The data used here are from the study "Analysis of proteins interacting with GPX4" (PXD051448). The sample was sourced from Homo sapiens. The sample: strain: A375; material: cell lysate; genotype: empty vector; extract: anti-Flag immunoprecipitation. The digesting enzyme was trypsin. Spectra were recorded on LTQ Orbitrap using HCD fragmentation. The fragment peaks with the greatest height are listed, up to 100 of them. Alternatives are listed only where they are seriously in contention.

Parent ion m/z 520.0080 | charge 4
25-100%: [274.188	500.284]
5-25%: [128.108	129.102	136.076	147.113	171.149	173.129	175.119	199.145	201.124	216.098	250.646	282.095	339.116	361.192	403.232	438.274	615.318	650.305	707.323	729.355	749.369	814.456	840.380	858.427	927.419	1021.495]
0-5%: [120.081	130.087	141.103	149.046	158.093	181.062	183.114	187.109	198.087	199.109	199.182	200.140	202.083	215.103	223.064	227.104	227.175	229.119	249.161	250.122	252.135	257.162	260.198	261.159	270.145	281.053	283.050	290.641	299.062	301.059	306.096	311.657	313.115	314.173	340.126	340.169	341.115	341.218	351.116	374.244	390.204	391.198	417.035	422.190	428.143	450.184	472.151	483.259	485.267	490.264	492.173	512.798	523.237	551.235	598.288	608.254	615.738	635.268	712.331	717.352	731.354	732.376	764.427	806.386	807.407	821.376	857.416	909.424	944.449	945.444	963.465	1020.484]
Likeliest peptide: QSVFSAP[Oxidation]SLSAGASAAEPLDR
Probability correct: 0.30
Next best: other 0.70
Observed mass: 2076.003 Da
Peak assignments: 120.081: imm F, 158.093: y1-NH3, 175.119: y1, 198.087: b2-H2O, 216.098: b2, 250.646: y4++, 314.173: internal-P[Oxidation]SL, 403.232: y3, 483.259: y4-NH3, 500.284: y4, 858.427: y8